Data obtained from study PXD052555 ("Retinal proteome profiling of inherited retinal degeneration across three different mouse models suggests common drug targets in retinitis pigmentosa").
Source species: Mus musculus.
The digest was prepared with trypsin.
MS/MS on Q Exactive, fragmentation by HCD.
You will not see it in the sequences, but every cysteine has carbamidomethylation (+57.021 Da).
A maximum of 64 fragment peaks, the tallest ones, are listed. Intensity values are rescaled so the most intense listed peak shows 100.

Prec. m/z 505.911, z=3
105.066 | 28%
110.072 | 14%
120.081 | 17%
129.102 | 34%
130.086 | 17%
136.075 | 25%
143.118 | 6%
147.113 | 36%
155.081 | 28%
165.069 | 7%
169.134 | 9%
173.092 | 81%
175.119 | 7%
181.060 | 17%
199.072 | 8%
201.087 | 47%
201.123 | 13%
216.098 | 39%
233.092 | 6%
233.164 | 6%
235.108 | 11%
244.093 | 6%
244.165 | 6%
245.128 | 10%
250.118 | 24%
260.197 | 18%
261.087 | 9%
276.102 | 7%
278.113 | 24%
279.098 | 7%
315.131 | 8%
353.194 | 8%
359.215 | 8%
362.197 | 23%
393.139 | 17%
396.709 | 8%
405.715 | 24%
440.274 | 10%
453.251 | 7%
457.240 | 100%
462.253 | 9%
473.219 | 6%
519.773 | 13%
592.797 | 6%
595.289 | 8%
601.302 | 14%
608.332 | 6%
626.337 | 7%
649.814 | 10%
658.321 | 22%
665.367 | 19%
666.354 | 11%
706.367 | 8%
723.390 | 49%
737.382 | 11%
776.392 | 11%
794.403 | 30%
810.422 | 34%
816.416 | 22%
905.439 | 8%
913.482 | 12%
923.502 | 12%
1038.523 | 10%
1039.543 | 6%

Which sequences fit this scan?
AENYDISPADRHK
Confidence in the match: secure, 99%

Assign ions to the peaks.
y1+ = 147.11, y3+ = 440.27, y5+ = 626.34, y6+ = 723.39, y6++ = 362.20, y7+ = 810.42, y7++ = 405.72, y8+ = 923.50, y8++ = 462.25, y9+ = 1038.52, y9++ = 519.77, y10++ = 601.30, y11++ = 658.32, b2+ = 201.09, b3+ = 315.13, y1-H2O+ = 129.10, y1-NH3+ = 130.09, y5-H2O+ = 608.33, y6-NH3+ = 706.37, y6-H2O++ = 353.19, y7-H2O++ = 396.71, y8-H2O++ = 453.25, y10-NH3++ = 592.80, y11-NH3++ = 649.81, a2+ = 173.09, int. IS = 201.12, int. EN-CO = 216.10, int. EN = 244.09, int. NY-CO = 250.12, int. NY = 278.11, int. YD = 279.10, int. NYD = 393.14, immonium H = 110.07, immonium Y = 136.08

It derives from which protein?
Ubiquitin-like modifier-activating enzyme 1 (Uba1, Q02053), residues 870 to 882.

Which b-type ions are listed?
b2 and b3.